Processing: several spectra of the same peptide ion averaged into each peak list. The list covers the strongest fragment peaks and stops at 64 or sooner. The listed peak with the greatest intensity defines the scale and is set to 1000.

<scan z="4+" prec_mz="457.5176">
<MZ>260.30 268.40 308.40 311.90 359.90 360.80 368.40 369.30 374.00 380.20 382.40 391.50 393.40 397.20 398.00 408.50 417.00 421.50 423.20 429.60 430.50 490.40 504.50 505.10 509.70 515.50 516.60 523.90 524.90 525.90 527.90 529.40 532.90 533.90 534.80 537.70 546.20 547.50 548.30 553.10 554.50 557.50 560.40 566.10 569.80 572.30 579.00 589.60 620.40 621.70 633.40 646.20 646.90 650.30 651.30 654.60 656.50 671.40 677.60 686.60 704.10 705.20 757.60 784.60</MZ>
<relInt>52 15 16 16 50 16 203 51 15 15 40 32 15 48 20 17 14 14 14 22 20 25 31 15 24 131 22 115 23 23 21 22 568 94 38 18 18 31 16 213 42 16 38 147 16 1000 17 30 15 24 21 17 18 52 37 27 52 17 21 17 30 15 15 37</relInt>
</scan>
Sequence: LGIHDNIGLTHSLPVLK, probability 0.99
Modifications: none
Formula: C83H139N23O23
Explained intensity: 63%
Ion assignments: 260.30 (y2), 504.50 (y9(2+)), 515.50 (y14(3+)), 523.90 (y10-18(2+)), 532.90 (y10(2+)), 553.10 (y15(3+)), 566.10 (y16-18(3+)), 572.30 (y16(3+)), 589.60 (y11(2+)), 650.30 (b6), 656.50 (y6), 704.10 (y13(2+)), 784.60 (b15(2+))

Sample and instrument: The sample comes from Schizosaccharomyces pombe. Spectra were acquired by CID fragmentation. Fragment masses are of low resolution, good to about 0.5 m/z.